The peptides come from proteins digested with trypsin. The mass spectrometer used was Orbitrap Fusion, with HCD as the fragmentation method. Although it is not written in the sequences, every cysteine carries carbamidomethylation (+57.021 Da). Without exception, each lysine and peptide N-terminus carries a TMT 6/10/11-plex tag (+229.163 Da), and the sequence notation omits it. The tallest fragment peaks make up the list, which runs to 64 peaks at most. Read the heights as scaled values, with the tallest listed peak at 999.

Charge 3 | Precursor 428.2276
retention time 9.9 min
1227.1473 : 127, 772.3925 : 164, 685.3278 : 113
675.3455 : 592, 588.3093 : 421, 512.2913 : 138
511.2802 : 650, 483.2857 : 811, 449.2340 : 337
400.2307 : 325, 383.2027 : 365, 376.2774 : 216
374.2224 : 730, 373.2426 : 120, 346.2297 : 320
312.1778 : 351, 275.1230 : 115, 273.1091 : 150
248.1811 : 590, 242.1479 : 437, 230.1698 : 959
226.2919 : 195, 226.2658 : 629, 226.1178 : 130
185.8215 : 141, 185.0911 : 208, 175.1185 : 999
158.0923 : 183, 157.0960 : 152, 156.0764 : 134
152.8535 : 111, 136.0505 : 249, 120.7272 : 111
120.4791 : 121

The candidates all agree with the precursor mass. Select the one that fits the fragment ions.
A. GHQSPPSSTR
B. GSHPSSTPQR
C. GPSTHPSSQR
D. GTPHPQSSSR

B, which is GSHPSSTPQR. Matched ions (b and y): 1 for A, 7 for B, 1 for C and 1 for D.

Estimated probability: 99%
Fragment annotation: 157.10 int. PS-CO, 158.09 y1-NH3, 175.12 y1, 185.09 int. PS, 226.12 int. PQ, 230.17 whole tag, 346.23 a2, 374.22 b2, 383.20 y3-NH3, 400.23 y3, 483.29 a3, 511.28 b3, 588.31 y5, 675.35 y6, 772.39 y7